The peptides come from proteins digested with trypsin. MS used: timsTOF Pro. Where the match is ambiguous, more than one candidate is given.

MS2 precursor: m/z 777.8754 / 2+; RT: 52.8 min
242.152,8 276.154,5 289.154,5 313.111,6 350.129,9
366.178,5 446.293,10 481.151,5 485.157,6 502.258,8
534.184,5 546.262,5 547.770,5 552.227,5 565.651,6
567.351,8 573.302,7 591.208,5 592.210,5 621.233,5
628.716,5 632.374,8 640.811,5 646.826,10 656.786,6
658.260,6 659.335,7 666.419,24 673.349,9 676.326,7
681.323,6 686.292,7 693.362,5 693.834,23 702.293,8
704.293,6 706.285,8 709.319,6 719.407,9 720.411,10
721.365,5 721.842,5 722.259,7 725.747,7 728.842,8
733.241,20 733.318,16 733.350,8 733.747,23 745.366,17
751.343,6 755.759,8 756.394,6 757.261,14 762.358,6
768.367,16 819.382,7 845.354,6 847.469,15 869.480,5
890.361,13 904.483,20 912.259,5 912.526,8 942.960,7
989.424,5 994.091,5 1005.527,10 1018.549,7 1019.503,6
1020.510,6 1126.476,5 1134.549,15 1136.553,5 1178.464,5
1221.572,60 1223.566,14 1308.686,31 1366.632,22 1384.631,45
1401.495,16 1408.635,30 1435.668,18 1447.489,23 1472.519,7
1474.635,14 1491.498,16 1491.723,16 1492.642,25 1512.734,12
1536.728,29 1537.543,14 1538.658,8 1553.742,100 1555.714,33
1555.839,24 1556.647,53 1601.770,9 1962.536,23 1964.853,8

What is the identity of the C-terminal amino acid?
Lysine, written K.

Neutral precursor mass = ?
First m/z − 1.00728, then × 2: 1553.736 Da.

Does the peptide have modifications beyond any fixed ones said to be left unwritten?
None to report.

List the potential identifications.
VAYSDDGQSWSIVK, 0.99

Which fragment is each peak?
{"y11": 1221.572, "y12": 1384.631, "b13": 1408.635, "y12-H2O": 1366.632, "y8": 904.483, "y10": 1134.549, "y7": 847.469, "y4": 446.293, "y6": 719.407, "y5": 632.374, "y9 isotope": 1020.510, "y9": 1019.503, "b11-H2O": 1178.464}

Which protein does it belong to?
Milk fat globule EGF and factor V/VIII domain containing b (A0A8C7VYA2, Oncorhynchus mykiss), residues 410 to 423 (not unique: other genes encoding it, 5).

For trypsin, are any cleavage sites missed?
Count: 0.

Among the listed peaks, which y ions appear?
y4, y5, y6, y7, y8, y9, y10, y11 and y12.